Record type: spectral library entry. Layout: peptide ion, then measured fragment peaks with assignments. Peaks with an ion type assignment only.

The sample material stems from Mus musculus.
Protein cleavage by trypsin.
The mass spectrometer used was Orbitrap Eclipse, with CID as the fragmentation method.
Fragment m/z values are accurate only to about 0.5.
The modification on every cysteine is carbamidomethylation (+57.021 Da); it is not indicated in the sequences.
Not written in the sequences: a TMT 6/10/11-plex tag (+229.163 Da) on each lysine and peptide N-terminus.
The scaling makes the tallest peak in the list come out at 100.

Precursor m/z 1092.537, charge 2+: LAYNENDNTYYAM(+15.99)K
376.29=14% <y1>; 414.27=12% <b2>; 691.33=11% <b4>; 757.39=12% <y4>;
820.35=22% <b5>; 920.38=12% <y5>; 934.44=15% <b6>; 1049.50=100% <b7>;
1163.45=11% <b8>; 1427.51=21% <b10>; 1661.79=23% <b12>
Assignment confidence: 99%